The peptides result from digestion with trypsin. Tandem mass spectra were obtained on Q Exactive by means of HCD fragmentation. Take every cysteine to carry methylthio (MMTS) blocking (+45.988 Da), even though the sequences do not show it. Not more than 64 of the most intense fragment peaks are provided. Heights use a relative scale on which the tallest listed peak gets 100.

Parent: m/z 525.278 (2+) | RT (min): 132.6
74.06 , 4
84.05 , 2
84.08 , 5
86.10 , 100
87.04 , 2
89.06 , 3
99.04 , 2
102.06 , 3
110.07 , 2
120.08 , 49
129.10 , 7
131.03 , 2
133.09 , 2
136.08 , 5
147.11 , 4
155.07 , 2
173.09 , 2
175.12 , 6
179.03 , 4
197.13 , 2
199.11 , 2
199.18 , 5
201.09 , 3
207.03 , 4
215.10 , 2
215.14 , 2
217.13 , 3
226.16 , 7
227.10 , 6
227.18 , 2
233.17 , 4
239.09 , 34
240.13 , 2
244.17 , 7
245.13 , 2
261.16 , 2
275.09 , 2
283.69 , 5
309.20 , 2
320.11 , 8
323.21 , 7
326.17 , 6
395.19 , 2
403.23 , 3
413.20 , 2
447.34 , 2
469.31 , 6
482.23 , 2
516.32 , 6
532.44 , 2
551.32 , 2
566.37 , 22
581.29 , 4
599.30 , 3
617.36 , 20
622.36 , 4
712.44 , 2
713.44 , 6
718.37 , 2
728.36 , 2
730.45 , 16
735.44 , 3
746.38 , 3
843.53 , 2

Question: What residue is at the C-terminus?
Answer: The residue is arginine (R).

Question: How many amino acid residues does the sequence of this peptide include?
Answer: 9 residues in total.

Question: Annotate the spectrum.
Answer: 175.12 = y(1); 403.23 = y(3); 516.32 = y(4); 617.36 = y(5); 730.45 = y(6); 843.53 = y(7); 207.03 = b(2); 320.11 = b(3); 712.44 = y(6)-H2O; 179.03 = a(2); 74.06 = T immonium; 84.05 = E-H2O immonium; 86.10 = L/I immonium; 102.06 = E immonium

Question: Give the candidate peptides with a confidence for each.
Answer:
1) GCILTLVER (very strong, 99%)

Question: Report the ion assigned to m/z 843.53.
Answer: At m/z 843.53: y(7), corresponding to the last 7 residues (ILTLVER), charge 1+.